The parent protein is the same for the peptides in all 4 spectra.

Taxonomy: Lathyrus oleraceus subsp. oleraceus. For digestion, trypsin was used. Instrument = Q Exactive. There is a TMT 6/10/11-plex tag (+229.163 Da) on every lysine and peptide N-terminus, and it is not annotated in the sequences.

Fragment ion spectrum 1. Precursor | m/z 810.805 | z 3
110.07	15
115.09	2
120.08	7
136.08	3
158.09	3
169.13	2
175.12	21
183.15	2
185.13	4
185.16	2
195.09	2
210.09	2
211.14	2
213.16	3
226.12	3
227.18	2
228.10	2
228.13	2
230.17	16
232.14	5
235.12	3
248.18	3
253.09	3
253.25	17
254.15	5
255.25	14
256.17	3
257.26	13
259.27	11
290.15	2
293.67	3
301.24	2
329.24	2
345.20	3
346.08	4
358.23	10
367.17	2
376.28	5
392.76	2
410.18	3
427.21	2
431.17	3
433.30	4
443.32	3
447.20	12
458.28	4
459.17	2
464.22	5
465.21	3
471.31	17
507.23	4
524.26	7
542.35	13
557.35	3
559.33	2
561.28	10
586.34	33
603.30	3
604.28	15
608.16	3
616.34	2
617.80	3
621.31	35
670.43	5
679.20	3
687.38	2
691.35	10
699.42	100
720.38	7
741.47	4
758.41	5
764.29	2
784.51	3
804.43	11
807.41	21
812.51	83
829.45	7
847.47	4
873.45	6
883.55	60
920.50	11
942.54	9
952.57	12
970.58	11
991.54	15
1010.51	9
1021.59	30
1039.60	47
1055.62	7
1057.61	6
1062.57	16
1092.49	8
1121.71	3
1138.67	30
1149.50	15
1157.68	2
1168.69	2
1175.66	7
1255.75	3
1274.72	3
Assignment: DLQLIASSVVLAALSVPPHDR
Confidence in the match: very strong
Runners-up: none in contention
Fragment ions: 175.12 -> y1, 290.15 -> y2, 427.21 -> y3, 524.26 -> y4, 621.31 -> y5, 720.38 -> y6, 807.41 -> y7, 920.50 -> y8, 991.54 -> y9, 1062.57 -> y10, 1175.66 -> y11, 1274.72 -> y12, 345.20 -> b1, 458.28 -> b2, 586.34 -> b3, 699.42 -> b4, 812.51 -> b5, 883.55 -> b6, 970.58 -> b7, 1057.61 -> b8, 1255.75 -> b10, 158.09 -> y1-NH3, 410.18 -> y3-NH3, 507.23 -> y4-NH3, 603.30 -> y5-H2O, 604.28 -> y5-NH3, 952.57 -> b7-H2O, 1039.60 -> b8-H2O, 1138.67 -> b9-H2O, 784.51 -> a5, 185.13 -> int. IA, 185.16 -> int. VL-CO, 213.16 -> int. VL, 227.18 -> int. LI, 235.12 -> int. PH, 253.09 -> int. HD, 256.17 -> int. LAA, 447.20 -> int. PPHD, 110.07 -> imm H, 230.17 -> tag ion

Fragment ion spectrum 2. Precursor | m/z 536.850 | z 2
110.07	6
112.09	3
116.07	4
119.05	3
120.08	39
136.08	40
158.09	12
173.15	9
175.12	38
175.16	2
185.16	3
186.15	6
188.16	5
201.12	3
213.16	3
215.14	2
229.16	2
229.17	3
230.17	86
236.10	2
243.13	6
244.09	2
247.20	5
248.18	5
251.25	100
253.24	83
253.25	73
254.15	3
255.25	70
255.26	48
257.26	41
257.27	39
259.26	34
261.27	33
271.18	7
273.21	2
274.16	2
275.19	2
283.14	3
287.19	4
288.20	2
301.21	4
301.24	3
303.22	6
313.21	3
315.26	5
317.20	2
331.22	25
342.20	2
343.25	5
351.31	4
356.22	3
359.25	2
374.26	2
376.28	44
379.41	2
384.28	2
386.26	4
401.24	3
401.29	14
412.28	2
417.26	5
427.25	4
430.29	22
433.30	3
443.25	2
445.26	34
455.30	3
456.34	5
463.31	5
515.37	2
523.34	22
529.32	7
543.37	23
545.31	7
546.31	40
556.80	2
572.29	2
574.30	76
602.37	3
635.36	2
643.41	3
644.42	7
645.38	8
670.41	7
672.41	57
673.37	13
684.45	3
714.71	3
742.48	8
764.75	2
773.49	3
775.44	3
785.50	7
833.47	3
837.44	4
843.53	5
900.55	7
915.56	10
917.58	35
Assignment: TVLEILR
Confidence in the match: very strong
Runners-up: none in contention
Fragment ions: 175.12 -> y1, 288.20 -> y2, 401.29 -> y3, 643.41 -> y5, 742.48 -> y6, 331.22 -> b1, 430.29 -> b2, 543.37 -> b3, 672.41 -> b4, 785.50 -> b5, 158.09 -> y1-NH3, 271.18 -> y2-NH3, 313.21 -> y5-H2O²⁺, 412.28 -> b2-H2O, 303.22 -> a1, 515.37 -> a3, 644.42 -> a4, 112.09 -> imm R-NH3, 230.17 -> tag ion

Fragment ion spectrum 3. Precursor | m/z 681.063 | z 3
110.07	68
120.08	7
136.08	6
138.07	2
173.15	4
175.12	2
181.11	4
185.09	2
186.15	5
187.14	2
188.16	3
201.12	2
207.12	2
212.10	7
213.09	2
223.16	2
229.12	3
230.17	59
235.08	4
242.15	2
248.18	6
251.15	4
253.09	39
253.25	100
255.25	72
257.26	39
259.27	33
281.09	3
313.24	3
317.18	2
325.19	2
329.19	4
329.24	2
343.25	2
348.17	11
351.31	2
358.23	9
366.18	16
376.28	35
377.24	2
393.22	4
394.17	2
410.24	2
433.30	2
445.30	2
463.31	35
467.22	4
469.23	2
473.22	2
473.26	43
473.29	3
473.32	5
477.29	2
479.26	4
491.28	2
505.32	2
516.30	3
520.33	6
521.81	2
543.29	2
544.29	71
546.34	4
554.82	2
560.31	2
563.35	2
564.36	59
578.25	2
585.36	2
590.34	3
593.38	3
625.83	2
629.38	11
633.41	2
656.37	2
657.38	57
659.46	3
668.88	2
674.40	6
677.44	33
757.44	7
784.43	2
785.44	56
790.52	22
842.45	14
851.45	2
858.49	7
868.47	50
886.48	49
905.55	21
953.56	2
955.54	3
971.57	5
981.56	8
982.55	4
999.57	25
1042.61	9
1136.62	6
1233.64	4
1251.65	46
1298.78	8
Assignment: QDALQTLHDLITSK
Confidence in the match: very strong
Runners-up: none in contention
Fragment ions: 376.28 -> y1, 463.31 -> y2, 564.36 -> y3, 677.44 -> y4, 790.52 -> y5, 905.55 -> y6, 1042.61 -> y7, 521.81 -> y7²⁺, 358.23 -> b1, 473.26 -> b2, 544.29 -> b3, 657.38 -> b4, 785.44 -> b5, 886.48 -> b6, 999.57 -> b7, 1136.62 -> b8, 1251.65 -> b9, 445.30 -> y2-H2O, 223.16 -> y2-H2O²⁺, 546.34 -> y3-H2O, 868.47 -> b6-H2O, 981.56 -> b7-H2O, 1233.64 -> b9-H2O, 516.30 -> a3, 629.38 -> a4, 757.44 -> a5, 858.49 -> a6, 971.57 -> a7, 201.12 -> int. DL-CO, 229.12 -> int. DL, 242.15 -> int. LQ, 251.15 -> int. LH, 253.09 -> int. HD, 366.18 -> int. LHD, 467.22 -> int. TLHD, 479.26 -> int. LHDL, 110.07 -> imm H, 230.17 -> tag ion

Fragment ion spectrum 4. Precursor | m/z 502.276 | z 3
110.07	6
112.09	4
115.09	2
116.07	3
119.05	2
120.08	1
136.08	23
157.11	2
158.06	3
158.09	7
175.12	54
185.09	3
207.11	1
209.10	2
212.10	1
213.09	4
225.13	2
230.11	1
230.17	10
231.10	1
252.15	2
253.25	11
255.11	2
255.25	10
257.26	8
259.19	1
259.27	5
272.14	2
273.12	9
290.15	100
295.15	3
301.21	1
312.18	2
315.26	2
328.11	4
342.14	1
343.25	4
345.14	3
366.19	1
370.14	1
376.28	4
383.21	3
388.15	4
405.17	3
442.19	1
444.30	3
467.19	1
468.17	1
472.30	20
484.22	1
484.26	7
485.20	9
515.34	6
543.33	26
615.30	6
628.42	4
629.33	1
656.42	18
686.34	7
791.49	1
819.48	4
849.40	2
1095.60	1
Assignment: LEALYAMTAHR
Confidence in the match: very strong
Runners-up: none in contention
Fragment ions: 175.12 -> y1, 312.18 -> y2, 383.21 -> y3, 484.26 -> y4, 615.30 -> y5, 686.34 -> y6, 849.40 -> y7, 343.25 -> b1, 472.30 -> b2, 543.33 -> b3, 656.42 -> b4, 819.48 -> b5, 157.11 -> y1-H2O, 158.09 -> y1-NH3, 295.15 -> y2-NH3, 366.19 -> y3-NH3, 315.26 -> a1, 444.30 -> a2, 515.34 -> a3, 628.42 -> a4, 791.49 -> a5, 209.10 -> int. AH, 110.07 -> imm H, 112.09 -> imm R-NH3, 136.08 -> imm Y, 230.17 -> tag ion

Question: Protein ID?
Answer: Eukaryotic translation initiation factor 3 subunit A (KIW84_031807, A0A9D4XU20, Pisum sativum).

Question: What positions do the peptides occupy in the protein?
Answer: QDALQTLHDLITSK (24-37), TVLEILR (160-166), LEALYAMTAHR (171-181), DLQLIASSVVLAALSVPPHDR (315-335).

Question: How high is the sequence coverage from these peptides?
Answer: In residues: 53 of 956, or 6%.